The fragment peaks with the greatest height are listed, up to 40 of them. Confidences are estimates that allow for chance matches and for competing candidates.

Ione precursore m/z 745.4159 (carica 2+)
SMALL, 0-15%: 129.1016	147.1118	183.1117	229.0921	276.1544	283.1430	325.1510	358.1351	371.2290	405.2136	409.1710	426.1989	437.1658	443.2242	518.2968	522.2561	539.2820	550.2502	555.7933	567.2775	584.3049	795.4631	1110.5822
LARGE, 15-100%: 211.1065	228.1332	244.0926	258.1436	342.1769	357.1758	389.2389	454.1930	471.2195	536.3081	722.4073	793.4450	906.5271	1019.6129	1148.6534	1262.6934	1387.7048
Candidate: LNNELLAK[+58.0055]FLEK (moderate, 75%)
Observed mass: 1488.817 Da
Fragment annotation:
y1 +K	147.1118
y2 +E	276.1544
y3 +L	389.2389
y4 +F	536.3081
y5 +K[+58.0055]	722.4073
y6 +A	793.4450
y7 +L	906.5271
y8 +L	1019.6129
y9 +E	1148.6534
y10 +N	1262.6934
b2 +LN	228.1332
b3 +N	342.1769
b4 +E	471.2195
b5 +L	584.3049
y1-H2O	129.1016
y2-H2O	258.1436
y3-H2O	371.2290
y4-H2O	518.2968
b2-NH3	211.1065
b3-NH3	325.1510
b4-NH3	454.1930
b5-NH3	567.2775
a4	443.2242
int(NN)	229.0921
int(NE)	244.0926
int(NEL)	357.1758
int(NNE)	358.1351
int(AK[+58.0055]F)	405.2136

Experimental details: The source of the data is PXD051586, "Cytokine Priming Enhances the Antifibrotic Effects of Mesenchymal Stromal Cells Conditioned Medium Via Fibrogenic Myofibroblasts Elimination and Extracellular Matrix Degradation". Sample: Homo sapiens. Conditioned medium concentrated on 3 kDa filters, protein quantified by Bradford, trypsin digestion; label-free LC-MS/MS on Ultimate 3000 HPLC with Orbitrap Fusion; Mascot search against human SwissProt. Protease: trypsin. Spectra were acquired on Orbitrap Fusion.